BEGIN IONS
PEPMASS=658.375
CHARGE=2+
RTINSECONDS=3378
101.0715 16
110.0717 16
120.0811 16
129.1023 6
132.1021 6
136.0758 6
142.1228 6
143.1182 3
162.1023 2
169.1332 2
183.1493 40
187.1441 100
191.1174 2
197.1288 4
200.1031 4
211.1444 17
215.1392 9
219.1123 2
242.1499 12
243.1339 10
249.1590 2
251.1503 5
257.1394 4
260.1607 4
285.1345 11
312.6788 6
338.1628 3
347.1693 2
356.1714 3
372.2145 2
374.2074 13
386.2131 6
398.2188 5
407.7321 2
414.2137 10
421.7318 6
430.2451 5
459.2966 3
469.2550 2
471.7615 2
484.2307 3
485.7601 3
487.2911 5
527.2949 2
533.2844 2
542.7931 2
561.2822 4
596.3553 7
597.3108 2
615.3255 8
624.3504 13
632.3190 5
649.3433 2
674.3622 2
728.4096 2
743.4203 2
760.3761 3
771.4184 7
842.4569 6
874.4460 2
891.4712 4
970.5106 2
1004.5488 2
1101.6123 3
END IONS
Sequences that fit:
1) TIPLYLHFAQL [95%]
Modifications: none
Elemental formula: C65H98N14O15
Intensity explained: 81%
Cleavages seen: 7 of 10
Measured neutral mass: 1314.735 Da
Specificity: one end was not made by the enzyme
Peak assignments: [(101.07, "immonium Q"), (110.07, "immonium H"), (120.08, "immonium F"), (132.10, "y1"), (136.08, "immonium Y"), (183.15, "int IP-CO"), (187.14, "a2"), (191.12, "int FA-CO"), (197.13, "b2-H2O"), (200.10, "int AQ"), (211.14, "int IP"), (215.14, "b2"), (219.11, "int FA"), (242.15, "y2-H2O"), (243.13, "y2-NH3"), (251.15, "int LH"), (257.14, "int HF-CO"), (260.16, "y2"), (285.13, "int HF"), (347.17, "int FAQ"), (356.17, "int HFA"), (374.21, "int PLY"), (398.22, "int LHF"), (414.21, "int YLH"), (469.26, "int LHFA"), (484.23, "int HFAQ"), (487.29, "int IPLY"), (527.29, "int LYLH"), (542.79, "y9-NH3 2+"), (561.28, "int YLHF"), (615.33, "y5"), (624.35, "int PLYLH"), (728.41, "y6"), (771.42, "int PLYLHF"), (874.45, "y7-NH3"), (891.47, "y7"), (1004.55, "y8"), (1101.61, "y9")]

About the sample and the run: Biological source: Macrostomum lignano. Experimental condition: strain: DV1. The peptides result from digestion with trypsin. MS/MS on Q Exactive, fragmentation by HCD.